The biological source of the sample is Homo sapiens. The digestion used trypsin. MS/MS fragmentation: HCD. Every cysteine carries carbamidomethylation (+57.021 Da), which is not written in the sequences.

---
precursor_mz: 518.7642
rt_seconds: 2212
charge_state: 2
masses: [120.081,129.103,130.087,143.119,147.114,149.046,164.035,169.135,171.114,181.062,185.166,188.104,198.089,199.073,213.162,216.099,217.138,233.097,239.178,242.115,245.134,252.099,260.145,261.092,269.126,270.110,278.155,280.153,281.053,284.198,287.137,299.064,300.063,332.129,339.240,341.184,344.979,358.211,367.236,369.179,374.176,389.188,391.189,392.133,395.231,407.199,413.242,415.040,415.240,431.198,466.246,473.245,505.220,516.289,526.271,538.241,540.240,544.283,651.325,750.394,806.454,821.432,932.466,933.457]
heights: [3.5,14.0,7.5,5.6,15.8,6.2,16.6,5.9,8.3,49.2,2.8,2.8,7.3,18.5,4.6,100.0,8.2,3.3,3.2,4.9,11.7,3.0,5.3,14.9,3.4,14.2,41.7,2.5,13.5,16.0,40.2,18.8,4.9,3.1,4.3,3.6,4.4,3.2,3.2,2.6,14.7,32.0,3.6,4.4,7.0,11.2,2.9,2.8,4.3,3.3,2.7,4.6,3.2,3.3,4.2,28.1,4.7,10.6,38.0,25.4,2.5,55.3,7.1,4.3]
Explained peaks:
147.114  y1 +K
278.155  y2 +M
407.199  y3 +Q[+0.9840]
538.241  y4 +M
651.325  y5 +L
750.394  y6 +V
821.432  y7 +A
216.099  b2 +SQ
287.137  b3 +A
129.103  y1-H2O
130.087  y1-NH3
260.145  y2-H2O
389.188  y3-H2O
932.466  y8-NH3
198.089  b2-H2O
199.073  b2-NH3
269.126  b3-H2O
270.110  b3-NH3
369.179  b4-NH3
188.104  a2
143.119  internal AV-CO
171.114  internal AV
185.166  internal VL-CO
213.162  internal VL
217.138  internal LM-CO
233.097  internal MQ[+0.9840]-CO
245.134  internal LM
261.092  internal MQ[+0.9840]
284.198  internal AVL
374.176  internal LMQ[+0.9840]
392.133  internal MQ[+0.9840]M
415.240  internal AVLM
473.245  internal VLMQ[+0.9840]
505.220  internal LMQ[+0.9840]M
Suggested sequence: SQAVLMQ[+0.9840]MK
How sure: 0.99
Chemical formula: C43H77N11O14S2; Monoisotopic mass: 1035.5093 Da; Precursor error: +4.4 ppm; Explained intensity: 74%; Bonds covered: 7 of 8; From protein: Leucine-rich repeat-containing protein 15 (LRRC15, Q8TF66); Location: 568-576; Precursor neutral mass: 1035.514 Da; Order taken from the database: S1-Q2